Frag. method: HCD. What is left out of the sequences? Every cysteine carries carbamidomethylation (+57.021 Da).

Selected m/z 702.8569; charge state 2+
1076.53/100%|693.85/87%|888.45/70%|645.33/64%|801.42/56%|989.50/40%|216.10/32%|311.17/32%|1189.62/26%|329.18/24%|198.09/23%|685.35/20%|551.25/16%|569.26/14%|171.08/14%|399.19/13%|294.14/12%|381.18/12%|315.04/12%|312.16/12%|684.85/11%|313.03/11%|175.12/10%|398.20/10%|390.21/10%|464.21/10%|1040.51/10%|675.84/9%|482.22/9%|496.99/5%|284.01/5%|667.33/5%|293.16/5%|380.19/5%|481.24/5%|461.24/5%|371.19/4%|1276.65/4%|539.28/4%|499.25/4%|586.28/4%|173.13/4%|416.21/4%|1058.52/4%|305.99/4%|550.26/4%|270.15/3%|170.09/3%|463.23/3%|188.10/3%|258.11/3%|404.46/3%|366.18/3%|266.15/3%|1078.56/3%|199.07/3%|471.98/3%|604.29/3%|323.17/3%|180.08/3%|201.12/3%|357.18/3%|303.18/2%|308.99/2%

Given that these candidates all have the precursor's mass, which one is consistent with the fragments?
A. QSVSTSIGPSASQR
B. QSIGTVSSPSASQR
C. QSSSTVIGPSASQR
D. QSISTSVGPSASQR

D, i.e. QSISTSVGPSASQR. The b and y ions that match come to 8 for A, 10 for B, 8 for C and 15 for D.

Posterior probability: 0.99
Marked peaks: int. SI-CO at 173.13; y1 at 175.12; a2 at 188.10; b2-H2O at 198.09; b2-NH3 at 199.07; int. SI at 201.12; b2 at 216.10; y2 at 303.18; b3-H2O at 311.17; b3-NH3 at 312.16; b3 at 329.18; y3 at 390.21; b4-H2O at 398.20; b4-NH3 at 399.19; b4 at 416.21; y4 at 461.24; b5-H2O at 499.25; b6-H2O at 586.28; b6 at 604.29; y6 at 645.33; b7-H2O at 685.35; precursor-H2O^2 at 693.85; y8 at 801.42; y9 at 888.45; y10 at 989.50; y11-H2O at 1058.52; y11 at 1076.53; y12 at 1189.62; y13 at 1276.65